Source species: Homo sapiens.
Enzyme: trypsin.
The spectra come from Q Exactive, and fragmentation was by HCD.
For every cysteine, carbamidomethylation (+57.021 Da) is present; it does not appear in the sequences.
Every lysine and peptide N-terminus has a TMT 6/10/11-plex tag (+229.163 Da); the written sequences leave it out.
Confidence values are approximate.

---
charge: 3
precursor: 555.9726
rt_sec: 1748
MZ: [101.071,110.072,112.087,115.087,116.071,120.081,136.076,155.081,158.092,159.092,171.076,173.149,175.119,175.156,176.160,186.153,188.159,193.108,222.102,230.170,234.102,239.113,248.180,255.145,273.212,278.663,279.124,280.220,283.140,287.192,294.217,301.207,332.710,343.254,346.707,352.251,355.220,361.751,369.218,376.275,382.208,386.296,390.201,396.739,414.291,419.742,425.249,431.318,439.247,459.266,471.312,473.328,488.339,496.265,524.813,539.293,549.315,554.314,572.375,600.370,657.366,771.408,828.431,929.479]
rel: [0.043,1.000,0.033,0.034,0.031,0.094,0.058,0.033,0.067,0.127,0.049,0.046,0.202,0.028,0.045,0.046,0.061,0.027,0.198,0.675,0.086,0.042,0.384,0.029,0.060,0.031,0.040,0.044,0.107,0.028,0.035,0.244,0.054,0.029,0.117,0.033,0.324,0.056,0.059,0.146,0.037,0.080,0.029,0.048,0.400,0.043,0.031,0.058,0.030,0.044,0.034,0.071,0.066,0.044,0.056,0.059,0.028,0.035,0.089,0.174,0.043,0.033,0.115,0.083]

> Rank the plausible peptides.
ALWHTGNTPGQVR
Match confidence: 99%
Also possible: none found

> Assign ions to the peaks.
Q immonium at 101.071, H immonium at 110.072, R-NH3 immonium at 112.087, internal PG at 155.081, y_1-NH3 at 158.092, W immonium at 159.092, y_1 at 175.119, tag ion at 230.170, internal HT at 239.113, a_1 at 273.212, y_5++ at 278.663, internal PGQ at 283.140, b_1 at 301.207, b_4++ at 369.218, internal PGQV at 382.208, a_2 at 386.296, b_2 at 414.291, b_5++ at 419.742, b_6-H2O++ at 439.247, y_4 at 459.266, b_7-H2O++ at 496.265, y_5-NH3 at 539.293, a_3 at 572.375, b_3 at 600.370, y_6 at 657.366, y_7 at 771.408, y_8 at 828.431, y_9 at 929.479

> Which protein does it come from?
Thrombospondin-1 (THBS1, P07996), residues 1079 to 1091 (not unique: other genes encoding it, 1).

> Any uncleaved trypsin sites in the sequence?
None present.

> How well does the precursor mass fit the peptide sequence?
The m/z should be 555.9723 in theory, so the error is +0.6 ppm.

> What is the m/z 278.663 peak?
Peak at m/z 278.663, assigned y_5++: the last 5 residues (PGQVR), charge 2+.